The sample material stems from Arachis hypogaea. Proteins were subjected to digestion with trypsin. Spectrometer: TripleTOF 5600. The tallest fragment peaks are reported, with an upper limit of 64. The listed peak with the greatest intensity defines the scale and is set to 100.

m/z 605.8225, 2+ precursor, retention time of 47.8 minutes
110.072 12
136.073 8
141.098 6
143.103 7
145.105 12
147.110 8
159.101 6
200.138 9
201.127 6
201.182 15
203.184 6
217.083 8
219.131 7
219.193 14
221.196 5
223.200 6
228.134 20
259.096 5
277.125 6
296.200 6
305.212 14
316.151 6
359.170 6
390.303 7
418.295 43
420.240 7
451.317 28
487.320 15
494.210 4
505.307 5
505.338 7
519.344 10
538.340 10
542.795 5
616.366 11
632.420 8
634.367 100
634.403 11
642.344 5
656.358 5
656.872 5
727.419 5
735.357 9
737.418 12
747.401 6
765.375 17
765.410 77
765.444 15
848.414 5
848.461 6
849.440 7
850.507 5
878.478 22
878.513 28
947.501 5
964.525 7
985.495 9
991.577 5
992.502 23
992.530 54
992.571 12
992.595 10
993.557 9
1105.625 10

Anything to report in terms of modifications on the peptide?
Yes, this peptide has an iTRAQ 8-plex tag on the N-terminus.

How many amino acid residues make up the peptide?
Residue count: 8.

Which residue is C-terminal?
It is serine (S).

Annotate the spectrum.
[(200.14, "LN-CO internal"), (201.13, "y_2-H2O"), (217.08, "SE internal"), (219.13, "y_2"), (228.13, "LN internal"), (305.21, "tag ion"), (316.15, "y_3-NH3"), (390.30, "a_1"), (418.30, "b_1"), (487.32, "b_2-H2O"), (505.34, "b_2"), (616.37, "b_3-H2O"), (634.37, "b_3"), (737.42, "a_4"), (747.40, "b_4-H2O"), (765.41, "b_4"), (878.51, "b_5"), (992.53, "b_6"), (1105.63, "b_7")]

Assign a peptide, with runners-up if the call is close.
(itraq8)-LSEMLNLS
Certainty: 0.99

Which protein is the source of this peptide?
Transmembrane protein (Ahy_B07g087629, A0A444YCL1), residues 607 to 614 (shared; other genes: 1).